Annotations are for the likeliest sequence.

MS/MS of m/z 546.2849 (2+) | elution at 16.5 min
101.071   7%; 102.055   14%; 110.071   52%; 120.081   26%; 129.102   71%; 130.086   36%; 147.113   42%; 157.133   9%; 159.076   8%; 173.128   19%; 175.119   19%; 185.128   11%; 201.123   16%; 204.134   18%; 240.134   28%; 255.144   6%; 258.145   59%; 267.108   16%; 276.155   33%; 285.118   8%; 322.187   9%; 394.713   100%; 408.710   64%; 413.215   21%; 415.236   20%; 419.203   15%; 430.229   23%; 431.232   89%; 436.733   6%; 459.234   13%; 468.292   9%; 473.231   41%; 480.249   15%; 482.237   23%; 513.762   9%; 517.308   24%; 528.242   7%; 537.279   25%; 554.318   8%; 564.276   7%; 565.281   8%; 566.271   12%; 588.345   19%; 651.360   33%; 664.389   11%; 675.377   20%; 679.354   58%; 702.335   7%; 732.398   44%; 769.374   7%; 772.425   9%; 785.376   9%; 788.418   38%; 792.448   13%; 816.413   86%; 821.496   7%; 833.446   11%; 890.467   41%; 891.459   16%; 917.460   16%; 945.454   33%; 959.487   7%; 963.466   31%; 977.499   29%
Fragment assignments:
y1 +K	147.113
y2 +E	276.155
y3 +H	413.215
y6(2+) +RFL	415.236
b3 +FDR	419.203
b4 +F	566.271
b5 +L	679.354
b6 +H	816.413
b6(2+)	408.710
b7 +E	945.454
b7(2+)	473.231
y1-H2O	129.102
y1-NH3	130.086
y2-H2O	258.145
a5	651.360
a6	788.418
a7	917.460
parent-H2O(2+)	537.279
int. RFLH	554.318
imm(E)	102.055
imm(H)	110.071
imm(F)	120.081
Proposed peptide: FDRFLHEK
Conf.: 99%
Mods: none; Precursor error: -0.7 ppm; Cleavages seen: 6 of 7; Species: Homo sapiens; Precursor neutral mass: 1090.555 Da; Residues whose order the peaks leave open: F1-D2
Probable second peptide in the scan: LSGTGSAGATIR, 2+, precursor 545.80. Ions: y1 175.119, b2 201.123, y5 517.308, y6 588.345, y7 675.377, b9 702.335, y8 732.398, y9 833.446, y10 890.467, y11 977.499

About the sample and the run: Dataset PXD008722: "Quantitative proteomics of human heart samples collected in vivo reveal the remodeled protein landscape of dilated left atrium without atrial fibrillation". Species: Homo sapiens. Conditions of this sample: material: right atrium biopsy; clinical group: mitral valve regurgitation; fraction: 2. The protease here was trypsin. Run on Q Exactive, fragmented with HCD.